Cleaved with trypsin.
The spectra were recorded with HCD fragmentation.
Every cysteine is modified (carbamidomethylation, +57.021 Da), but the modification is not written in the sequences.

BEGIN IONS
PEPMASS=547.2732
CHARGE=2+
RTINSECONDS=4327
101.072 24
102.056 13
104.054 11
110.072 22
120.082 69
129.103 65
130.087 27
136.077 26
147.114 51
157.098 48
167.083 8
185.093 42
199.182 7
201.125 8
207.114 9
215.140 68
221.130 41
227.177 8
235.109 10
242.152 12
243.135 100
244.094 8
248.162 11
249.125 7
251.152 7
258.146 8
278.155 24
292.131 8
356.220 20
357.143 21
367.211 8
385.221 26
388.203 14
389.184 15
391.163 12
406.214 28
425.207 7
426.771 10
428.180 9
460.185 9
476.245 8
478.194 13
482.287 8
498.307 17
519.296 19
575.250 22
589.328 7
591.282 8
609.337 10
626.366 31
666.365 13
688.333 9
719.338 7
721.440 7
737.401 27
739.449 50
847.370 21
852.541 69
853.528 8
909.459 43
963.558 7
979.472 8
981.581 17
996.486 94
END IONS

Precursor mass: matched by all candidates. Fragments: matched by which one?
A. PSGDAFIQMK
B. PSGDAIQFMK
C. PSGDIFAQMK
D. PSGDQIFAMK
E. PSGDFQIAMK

Answer A: PSGDAFIQMK. Counting the matched b and y ions gives 13 for A, 9 for B, 9 for C, 8 for D and 7 for E.

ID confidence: 0.99
Fragment ions:
  996.486 y9
  120.082 imm(F)
  129.103 y1-H2O
  147.114 y1
  157.098 a2
  909.459 y8
  185.093 b2
  406.214 y3
  737.401 y6
  130.087 y1-NH3
  278.155 y2
  101.072 imm(Q)
  575.250 b6
  357.143 b4
  519.296 y4
  389.184 y3-NH3
  388.203 y3-H2O
  666.365 y5
  391.163 internal GDAF
  242.152 internal IQ
  104.054 imm(M)
  688.333 b7
  428.180 b5
  167.083 b2-H2O
  244.094 internal GDA